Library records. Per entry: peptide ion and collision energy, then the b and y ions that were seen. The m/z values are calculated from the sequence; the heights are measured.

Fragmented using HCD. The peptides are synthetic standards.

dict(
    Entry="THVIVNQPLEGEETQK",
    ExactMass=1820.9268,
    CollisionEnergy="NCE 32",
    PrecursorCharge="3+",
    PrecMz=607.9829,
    peakList=[(1030.505, 70, "y9"), (1002.573, 2, "b9"), (933.452, 31, "y8"), (820.368, 100, "y7"), (792.436, 86, "b7"), (691.326, 86, "y6"), (664.378, 41, "b6"), (634.304, 7, "y5"), (566.311, 2, "b10^2+"), (550.335, 69, "b5"), (515.756, 41, "y9^2+"), (505.262, 18, "y4"), (451.266, 96, "b4"), (445.248, 7, "b8^2+"), (396.722, 33, "b7^2+"), (376.219, 24, "y3"), (338.182, 86, "b3"), (332.692, 26, "b6^2+"), (275.671, 6, "b5^2+"), (275.171, 10, "y2"), (239.114, 44, "b2"), (147.113, 14, "y1")]
)

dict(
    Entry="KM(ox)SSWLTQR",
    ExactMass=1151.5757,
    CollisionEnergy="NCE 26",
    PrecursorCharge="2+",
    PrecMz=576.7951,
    peakList=[(1024.488, 91, "y8"), (978.471, 7, "b8"), (877.453, 100, "y7"), (850.413, 4, "b7"), (790.421, 17, "y6"), (749.365, 10, "b6"), (703.389, 25, "y5"), (636.281, 6, "b5"), (517.309, 29, "y4"), (512.748, 13, "y8^2+"), (450.202, 4, "b4"), (404.225, 19, "y3"), (363.170, 5, "b3"), (303.178, 6, "y2"), (276.138, 18, "b2"), (175.119, 15, "y1")]
)

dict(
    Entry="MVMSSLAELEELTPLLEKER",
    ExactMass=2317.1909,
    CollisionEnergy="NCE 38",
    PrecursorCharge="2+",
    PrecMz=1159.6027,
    peakList=[(1870.017, 1, "y16"), (1782.985, 4, "y15"), (1669.901, 21, "y14"), (1598.864, 25, "y13"), (1469.821, 39, "y12"), (1356.737, 53, "y11"), (1227.694, 51, "y10"), (1098.652, 47, "y9"), (985.568, 46, "y8"), (884.520, 100, "y7"), (849.384, 4, "b8"), (787.467, 5, "y6"), (720.342, 5, "b7"), (674.383, 11, "y5"), (649.305, 5, "b6"), (561.299, 20, "y4"), (536.221, 2, "b5"), (449.189, 7, "b4"), (432.257, 37, "y3"), (362.157, 20, "b3"), (304.162, 7, "y2"), (231.116, 73, "b2"), (175.119, 29, "y1")]
)

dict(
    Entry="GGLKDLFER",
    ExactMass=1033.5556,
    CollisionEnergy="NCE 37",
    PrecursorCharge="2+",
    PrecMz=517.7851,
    peakList=[(920.520, 2, "y7"), (860.451, 1, "b8"), (807.436, 40, "y6"), (731.409, 1, "b7"), (679.341, 100, "y5"), (584.340, 2, "b6"), (564.314, 53, "y4"), (489.274, 3, "y8^2+"), (471.256, 6, "b5"), (460.764, 2, "y7^2+"), (451.230, 15, "y3"), (404.222, 16, "y6^2+"), (356.229, 1, "b4"), (304.162, 6, "y2"), (228.134, 3, "b3"), (175.119, 27, "y1"), (115.050, 2, "b2")]
)

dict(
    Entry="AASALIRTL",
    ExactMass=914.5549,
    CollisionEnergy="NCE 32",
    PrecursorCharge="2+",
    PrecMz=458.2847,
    peakList=[(844.525, 10, "y8"), (784.468, 3, "b8"), (773.488, 100, "y7"), (686.456, 46, "y6"), (683.420, 3, "b7"), (615.419, 93, "y5"), (502.335, 82, "y4"), (414.235, 1, "b5"), (392.737, 2, "b8^2+"), (389.251, 28, "y3"), (343.732, 1, "y6^2+"), (308.213, 7, "y5^2+"), (301.151, 5, "b4"), (233.150, 4, "y2"), (230.114, 15, "b3"), (143.081, 38, "b2"), (132.102, 3, "y1")]
)

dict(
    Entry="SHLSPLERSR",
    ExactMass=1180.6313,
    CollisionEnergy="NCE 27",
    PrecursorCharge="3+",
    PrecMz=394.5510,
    peakList=[(757.432, 2, "y6"), (547.807, 2, "y9^2+"), (522.267, 1, "b5"), (479.277, 100, "y8^2+"), (425.214, 2, "b4"), (422.735, 39, "y7^2+"), (418.252, 1, "y3"), (379.219, 15, "y6^2+"), (338.182, 5, "b3"), (274.151, 1, "y4^2+"), (262.151, 1, "y2"), (225.098, 35, "b2"), (209.630, 3, "y3^2+"), (175.119, 3, "y1")]
)

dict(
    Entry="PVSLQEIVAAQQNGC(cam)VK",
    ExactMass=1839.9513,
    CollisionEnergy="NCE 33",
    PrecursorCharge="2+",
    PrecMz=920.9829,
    peakList=[(1644.837, 10, "y15"), (1557.805, 5, "y14"), (1444.721, 19, "y13"), (1316.663, 37, "y12"), (1187.620, 40, "y11"), (1136.631, 1, "b11"), (1074.536, 88, "y10"), (1008.572, 4, "b10"), (975.468, 100, "y9"), (937.535, 7, "b9"), (904.431, 64, "y8"), (866.498, 15, "b8"), (833.393, 27, "y7"), (767.430, 33, "b7"), (705.335, 26, "y6"), (654.346, 64, "b6"), (577.276, 30, "y5"), (525.303, 33, "b5"), (463.233, 27, "y4"), (406.212, 10, "y3"), (397.245, 23, "b4"), (284.160, 74, "b3"), (246.181, 5, "y2"), (197.128, 45, "b2"), (147.113, 5, "y1")]
)

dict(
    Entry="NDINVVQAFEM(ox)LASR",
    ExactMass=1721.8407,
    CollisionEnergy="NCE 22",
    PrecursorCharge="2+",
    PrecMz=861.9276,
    peakList=[(1548.736, 3, "b14"), (1493.778, 2, "y13"), (1461.704, 12, "b13"), (1390.667, 7, "b12"), (1380.694, 37, "y12"), (1277.583, 4, "b11"), (1266.651, 18, "y11"), (1167.583, 100, "y10"), (1130.548, 5, "b10"), (1068.514, 85, "y9"), (1001.505, 8, "b9"), (940.456, 52, "y8"), (869.419, 44, "y7"), (854.437, 20, "b8"), (804.906, 1, "y14^2+"), (783.400, 16, "b7"), (747.393, 15, "y13^2+"), (722.350, 24, "y6"), (690.851, 8, "y12^2+"), (655.341, 43, "b6"), (633.829, 1, "y11^2+"), (593.308, 12, "y5"), (584.295, 2, "y10^2+"), (556.273, 90, "b5"), (534.761, 1, "y9^2+"), (457.204, 34, "b4"), (446.272, 10, "y4"), (343.161, 43, "b3"), (333.188, 20, "y3"), (262.151, 33, "y2"), (230.077, 18, "b2"), (175.119, 8, "y1")]
)